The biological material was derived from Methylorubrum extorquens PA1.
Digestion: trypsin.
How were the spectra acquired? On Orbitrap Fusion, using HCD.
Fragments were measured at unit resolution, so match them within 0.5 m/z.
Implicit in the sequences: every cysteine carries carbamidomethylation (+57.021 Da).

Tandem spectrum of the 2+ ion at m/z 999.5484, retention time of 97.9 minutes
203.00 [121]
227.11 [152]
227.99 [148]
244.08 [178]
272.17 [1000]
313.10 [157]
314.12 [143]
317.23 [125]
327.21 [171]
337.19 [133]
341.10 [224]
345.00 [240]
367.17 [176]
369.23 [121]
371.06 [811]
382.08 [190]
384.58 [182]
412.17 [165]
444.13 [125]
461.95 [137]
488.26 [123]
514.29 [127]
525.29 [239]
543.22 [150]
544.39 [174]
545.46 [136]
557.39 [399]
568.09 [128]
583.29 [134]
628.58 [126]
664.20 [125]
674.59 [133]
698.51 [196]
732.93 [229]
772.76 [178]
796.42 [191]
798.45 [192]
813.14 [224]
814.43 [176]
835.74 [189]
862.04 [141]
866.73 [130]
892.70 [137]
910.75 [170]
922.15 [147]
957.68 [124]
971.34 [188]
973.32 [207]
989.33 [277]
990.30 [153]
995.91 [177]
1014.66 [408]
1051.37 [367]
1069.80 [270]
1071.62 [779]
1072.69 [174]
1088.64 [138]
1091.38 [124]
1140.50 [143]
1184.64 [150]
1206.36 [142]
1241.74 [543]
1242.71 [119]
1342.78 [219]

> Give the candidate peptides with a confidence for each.
1. AAVGLMLTGLGGCVDVIVPR - 99%

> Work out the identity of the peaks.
[(272.17, "y2"), (412.17, "b5"), (525.29, "b6-H2O"), (543.22, "b6"), (698.51, "y6"), (796.42, "b9-H2O"), (814.43, "b9"), (957.68, "y8"), (1014.66, "y9"), (1071.62, "y10"), (1072.69, "y10+i"), (1184.64, "y11"), (1241.74, "y12"), (1242.71, "y12+i"), (1342.78, "y13")]

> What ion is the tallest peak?
Peak m/z 272.17 -> y2: the last 2 residues (PR), charge 1+.

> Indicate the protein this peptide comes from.
Gamma-glutamyl phosphate reductase (proA, A9W6Q2), residues 200 to 219.

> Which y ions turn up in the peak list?
y2, y6, y8, y9, y10, y11, y12 and y13.